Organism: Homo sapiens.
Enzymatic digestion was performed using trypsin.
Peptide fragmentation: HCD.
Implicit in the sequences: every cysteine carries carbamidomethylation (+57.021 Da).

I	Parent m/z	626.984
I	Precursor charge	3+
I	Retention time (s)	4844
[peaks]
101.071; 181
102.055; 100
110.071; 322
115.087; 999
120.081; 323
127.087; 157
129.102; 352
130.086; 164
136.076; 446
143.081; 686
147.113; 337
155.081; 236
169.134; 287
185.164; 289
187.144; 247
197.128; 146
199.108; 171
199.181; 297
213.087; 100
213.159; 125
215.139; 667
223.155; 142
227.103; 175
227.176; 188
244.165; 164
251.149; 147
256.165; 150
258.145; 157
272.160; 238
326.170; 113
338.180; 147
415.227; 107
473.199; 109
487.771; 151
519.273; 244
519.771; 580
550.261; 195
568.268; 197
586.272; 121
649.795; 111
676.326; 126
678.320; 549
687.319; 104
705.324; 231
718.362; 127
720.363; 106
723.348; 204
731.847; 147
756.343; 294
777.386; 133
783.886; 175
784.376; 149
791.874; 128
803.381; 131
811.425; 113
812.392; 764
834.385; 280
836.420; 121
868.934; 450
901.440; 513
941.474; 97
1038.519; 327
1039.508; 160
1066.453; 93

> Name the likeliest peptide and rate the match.
[+43.0058]-VLGSQEALHPVHYEEK, 99%

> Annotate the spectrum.
101.071 -> immonium Q, 102.055 -> immonium E, 110.071 -> immonium H, 115.087 -> a1, 129.102 -> y1-H2O, 130.086 -> y1-NH3, 136.076 -> immonium Y, 143.081 -> b1, 147.113 -> y1, 169.134 -> internal PV-CO, 197.128 -> internal PV, 223.155 -> internal LH-CO, 251.149 -> internal LH, 256.165 -> b2, 258.145 -> y2-H2O, 568.268 -> y4, 676.326 -> y11^2, 687.319 -> y5-H2O, 705.324 -> y5, 731.847 -> y12-NH3^2, 783.886 -> y13^2, 803.381 -> y14-H2O^2, 812.392 -> y14^2, 868.934 -> y15^2, 901.440 -> y7